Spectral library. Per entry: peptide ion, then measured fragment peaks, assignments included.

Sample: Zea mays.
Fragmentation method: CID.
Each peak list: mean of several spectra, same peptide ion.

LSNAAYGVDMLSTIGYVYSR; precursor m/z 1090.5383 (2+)
386.198	21 (b4)
425.207	49 (y3)
457.234	42 (b5)
507.222	11
524.278	41 (y4)
525.275	13 (y4 isotope)
602.293	18 (b6-18)
603.275	30 (b6-17)
620.296	43 (b6)
659.311	14 (b7-18)
677.319	28 (b7)
687.338	22 (y5)
741.343	9
744.359	100 (y6)
748.385	10 (a8)
758.377	10 (b8-18)
760.357	10
776.384	64 (b8)
778.378	15
857.441	19 (y7)
862.404	15 (y15^2)
891.411	16 (b9)
897.926	12 (y16^2)
958.486	32 (y8)
990.969	17
1045.514	64 (y9)
1081.521	20 (precursor-18^2)
1135.530	11 (b11)
1158.607	20 (y10)
1159.592	11 (y10 isotope)
1404.670	14 (y12)
Confidence in the match: 99%

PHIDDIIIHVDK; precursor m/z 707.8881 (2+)
235.114	52 (b2)
348.194	32 (b3)
361.200	18 (y3)
463.223	37 (b4)
498.259	37 (y4)
528.283	22
563.810	12
564.767	19
578.249	40 (b5)
585.271	33
611.338	47 (y5)
615.840	16
634.823	19 (b11^2)
635.826	21
643.833	12
658.282	11
659.355	100 (y11^2)
664.349	24
686.307	21
691.334	45 (b6)
698.879	61 (precursor-18^2)
700.365	30
700.842	14
732.334	92
837.495	19 (y7)
845.418	22
879.535	21
917.495	31 (b8)
919.496	22
974.460	16
976.432	16
1047.467	14
1067.556	75 (y9)
1180.643	42 (y10)
Confidence in the match: 99%